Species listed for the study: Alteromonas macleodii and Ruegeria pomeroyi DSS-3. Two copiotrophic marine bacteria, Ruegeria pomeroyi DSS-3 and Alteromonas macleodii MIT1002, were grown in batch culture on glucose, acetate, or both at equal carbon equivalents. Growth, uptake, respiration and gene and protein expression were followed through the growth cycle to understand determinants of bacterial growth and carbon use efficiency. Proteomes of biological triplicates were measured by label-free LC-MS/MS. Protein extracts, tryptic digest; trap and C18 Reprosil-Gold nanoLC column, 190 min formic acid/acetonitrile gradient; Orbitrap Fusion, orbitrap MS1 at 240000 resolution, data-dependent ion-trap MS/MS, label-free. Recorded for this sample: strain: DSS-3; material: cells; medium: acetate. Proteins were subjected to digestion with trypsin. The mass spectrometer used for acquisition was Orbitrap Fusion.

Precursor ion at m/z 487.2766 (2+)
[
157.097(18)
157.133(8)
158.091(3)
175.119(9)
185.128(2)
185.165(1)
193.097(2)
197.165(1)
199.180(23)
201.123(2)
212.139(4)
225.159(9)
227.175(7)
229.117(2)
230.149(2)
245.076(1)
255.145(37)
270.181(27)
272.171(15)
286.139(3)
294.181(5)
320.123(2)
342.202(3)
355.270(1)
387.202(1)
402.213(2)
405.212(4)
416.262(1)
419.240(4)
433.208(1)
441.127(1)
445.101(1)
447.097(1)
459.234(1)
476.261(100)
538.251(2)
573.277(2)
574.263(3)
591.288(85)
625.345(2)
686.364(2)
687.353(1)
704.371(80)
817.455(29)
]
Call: GVILDGFPR - very high
Mods: none
Formula: C45H72N12O12
Calculated mass: 972.5393 Da
Precursor error: -0.6 ppm
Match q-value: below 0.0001
Protein: Adenylate kinase (adk-2, Q5LSF6)
Location: 89-97
Species: Ruegeria pomeroyi
Order taken from the database: G1-V2
Peak assignments: [(157.097, "b2"), (158.091, "y1-NH3"), (175.119, "y1"), (199.180, "IL-CO internal"), (201.123, "LD-CO internal"), (227.175, "IL internal"), (229.117, "LD internal"), (255.145, "y2-NH3"), (270.181, "b3"), (272.171, "y2"), (286.139, "LDG internal"), (320.123, "DGF internal"), (342.202, "ILD internal"), (402.213, "y3-NH3"), (419.240, "y3"), (433.208, "LDGF internal"), (459.234, "y4-NH3"), (476.261, "y4"), (573.277, "y5-H2O"), (574.263, "y5-NH3"), (591.288, "y5"), (686.364, "y6-H2O"), (704.371, "y6"), (817.455, "y7")]